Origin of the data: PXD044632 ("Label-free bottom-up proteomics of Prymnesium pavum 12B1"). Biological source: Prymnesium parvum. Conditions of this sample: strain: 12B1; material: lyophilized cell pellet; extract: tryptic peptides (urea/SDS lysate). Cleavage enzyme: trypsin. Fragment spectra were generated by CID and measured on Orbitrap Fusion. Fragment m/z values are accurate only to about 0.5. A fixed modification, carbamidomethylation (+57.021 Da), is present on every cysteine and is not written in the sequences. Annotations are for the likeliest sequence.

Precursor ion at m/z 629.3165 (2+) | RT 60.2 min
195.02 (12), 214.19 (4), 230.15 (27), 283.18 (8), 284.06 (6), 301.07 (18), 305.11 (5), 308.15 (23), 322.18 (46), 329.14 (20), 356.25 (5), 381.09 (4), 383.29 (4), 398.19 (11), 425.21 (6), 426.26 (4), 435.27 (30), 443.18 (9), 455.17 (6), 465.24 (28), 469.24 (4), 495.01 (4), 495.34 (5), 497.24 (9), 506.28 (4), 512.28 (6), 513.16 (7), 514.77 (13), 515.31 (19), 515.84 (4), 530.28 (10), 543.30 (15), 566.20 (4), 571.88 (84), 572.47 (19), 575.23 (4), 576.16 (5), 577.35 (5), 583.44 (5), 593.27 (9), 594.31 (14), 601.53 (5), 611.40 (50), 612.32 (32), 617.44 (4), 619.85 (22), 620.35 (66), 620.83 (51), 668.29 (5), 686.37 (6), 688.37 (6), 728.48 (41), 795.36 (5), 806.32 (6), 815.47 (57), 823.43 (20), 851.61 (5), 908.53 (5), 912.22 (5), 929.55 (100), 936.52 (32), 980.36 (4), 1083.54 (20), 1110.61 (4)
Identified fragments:
m/z 230.15: b3+
m/z 305.11: y2-NH3+
m/z 322.18: y2+
m/z 329.14: b4+
m/z 425.21: b5-H2O+
m/z 435.27: y3+
m/z 443.18: b5+
m/z 465.24: y8++
m/z 512.28: b6-H2O+
m/z 513.16: b6-NH3+
m/z 514.77: y9++
m/z 530.28: b6+
m/z 543.30: y10++
m/z 571.88: y11++
m/z 572.47: y4+
m/z 611.40: y5-H2O+
m/z 620.35: precursor-H2O++
m/z 668.29: b8-H2O+
m/z 686.37: b8+
m/z 728.48: y6+
m/z 806.32: b9-NH3+
m/z 815.47: y7+
m/z 823.43: b9+
m/z 908.53: a10+
m/z 929.55: y8+
m/z 936.52: b10+
m/z 1083.54: b11+
Interpretation: DGGVNSVGHIFR [confident, 99%]
Molecular formula: C54H84N18O17; Precursor error: -6.1 ppm; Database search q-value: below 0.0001; Source protein: Amine oxidase (AB1Y20_022951, A0AB34JET0); Residues: 514-525; Observed mass: 1256.618 Da